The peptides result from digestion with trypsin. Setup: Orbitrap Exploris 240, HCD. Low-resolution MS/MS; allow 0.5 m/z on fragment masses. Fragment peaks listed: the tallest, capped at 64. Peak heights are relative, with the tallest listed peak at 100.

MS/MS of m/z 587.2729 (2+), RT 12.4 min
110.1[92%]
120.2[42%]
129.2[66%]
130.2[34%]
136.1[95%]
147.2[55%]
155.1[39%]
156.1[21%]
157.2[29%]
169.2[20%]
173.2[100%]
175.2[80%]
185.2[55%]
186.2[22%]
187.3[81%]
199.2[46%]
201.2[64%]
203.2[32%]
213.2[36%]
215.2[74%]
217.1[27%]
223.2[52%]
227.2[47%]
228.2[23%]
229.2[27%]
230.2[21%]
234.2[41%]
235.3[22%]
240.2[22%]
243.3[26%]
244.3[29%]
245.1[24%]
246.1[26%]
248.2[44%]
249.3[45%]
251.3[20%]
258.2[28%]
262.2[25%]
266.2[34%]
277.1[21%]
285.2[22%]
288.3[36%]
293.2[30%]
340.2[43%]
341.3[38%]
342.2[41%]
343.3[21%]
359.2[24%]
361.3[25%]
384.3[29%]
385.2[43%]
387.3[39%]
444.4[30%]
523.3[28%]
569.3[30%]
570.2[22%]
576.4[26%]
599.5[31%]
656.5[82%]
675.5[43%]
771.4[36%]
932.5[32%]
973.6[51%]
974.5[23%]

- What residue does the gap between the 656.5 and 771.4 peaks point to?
  It works out to 114.9, which fits aspartate (D) (residue mass 115.0).

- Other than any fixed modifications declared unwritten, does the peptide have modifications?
  None to report.

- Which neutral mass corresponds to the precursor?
  1172.531 Da, i.e. (m/z − 1.00728) × 2.

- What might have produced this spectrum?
  1. AESDDGPDVLR (almost certain)

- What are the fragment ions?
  [(157.2, "y1-H2O"), (173.2, "a2"), (175.2, "y1"), (201.2, "b2"), (288.3, "y2 or b3"), (385.2, "b4-H2O"), (387.3, "y3"), (599.5, "y5"), (656.5, "y6"), (771.4, "y7"), (973.6, "y9"), (974.5, "y9 isotope")]

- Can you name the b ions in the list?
  b2.